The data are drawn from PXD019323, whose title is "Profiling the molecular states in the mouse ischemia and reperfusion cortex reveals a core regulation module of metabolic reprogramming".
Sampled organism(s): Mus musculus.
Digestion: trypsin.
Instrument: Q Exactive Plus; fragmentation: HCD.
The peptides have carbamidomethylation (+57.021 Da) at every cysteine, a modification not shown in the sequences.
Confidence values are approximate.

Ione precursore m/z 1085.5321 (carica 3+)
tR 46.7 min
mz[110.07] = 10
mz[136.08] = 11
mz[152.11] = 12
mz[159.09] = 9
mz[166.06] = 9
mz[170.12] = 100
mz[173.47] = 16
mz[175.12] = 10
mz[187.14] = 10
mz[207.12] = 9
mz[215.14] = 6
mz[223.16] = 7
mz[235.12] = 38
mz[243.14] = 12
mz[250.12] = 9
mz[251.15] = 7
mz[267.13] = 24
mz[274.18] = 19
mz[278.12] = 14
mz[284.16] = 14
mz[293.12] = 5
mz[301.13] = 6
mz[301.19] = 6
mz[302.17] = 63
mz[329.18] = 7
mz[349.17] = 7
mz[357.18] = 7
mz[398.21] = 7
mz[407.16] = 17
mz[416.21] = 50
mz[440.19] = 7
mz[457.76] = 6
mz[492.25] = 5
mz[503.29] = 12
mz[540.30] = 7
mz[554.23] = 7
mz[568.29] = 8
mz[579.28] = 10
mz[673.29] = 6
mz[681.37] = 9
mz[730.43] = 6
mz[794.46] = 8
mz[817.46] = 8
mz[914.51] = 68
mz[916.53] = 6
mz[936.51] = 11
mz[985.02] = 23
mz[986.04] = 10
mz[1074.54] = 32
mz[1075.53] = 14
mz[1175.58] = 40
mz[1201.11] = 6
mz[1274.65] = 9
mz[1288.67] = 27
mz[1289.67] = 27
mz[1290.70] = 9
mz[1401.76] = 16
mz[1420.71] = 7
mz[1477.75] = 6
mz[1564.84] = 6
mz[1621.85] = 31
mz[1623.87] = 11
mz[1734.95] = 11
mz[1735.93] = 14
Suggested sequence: SK(+86.04)NYEFMWNPHLGYILTCPSNLGTGLR - highly likely
Mods: hydroxyisobutyrylation on K2; Formula: C147H220N38O42S2; Precursor error: +1.7 ppm; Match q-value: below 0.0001; From protein: Creatine kinase B-type (Ckb, Q04447); Protein's organism: Mus musculus; Precursor neutral mass: 3253.574 Da; Order not fixed by the main ion series: S1-K2, E5-N9, N21-L22, G23-L26
Fragment matches: imm H at 110.07, imm Y at 136.08, imm W at 159.09, y(1) at 175.12, int LT-CO at 187.14, int PH-CO at 207.12, int LT at 215.14, int HL-CO at 223.16, int PH at 235.12, int NY-CO at 250.12, int HL at 251.15, a(2) at 274.18, int NY at 278.12, b(2)-H2O at 284.16, int YE at 293.12, int WN at 301.13, int K(+86.04)N-CO at 301.19, b(2) at 302.17, int K(+86.04)N at 329.18, int NPH at 349.17, b(3)-H2O at 398.21, int NYE at 407.16, b(3) at 416.21, int YEF at 440.19, y(9)^2+ at 457.76, y(5) at 503.29, int PHLGY at 568.29, b(4) at 579.28, int PHLGYI at 681.37, y(7) at 730.43, y(8) at 817.46, y(9) at 914.51, y(17)^2+ at 936.51, y(18)^2+ at 985.02, y(10) at 1074.54, y(11) at 1175.58, y(12) at 1288.67, y(12) isotope at 1289.67, y(13) at 1401.76, y(14) at 1564.84, y(15) at 1621.85, y(16) at 1734.95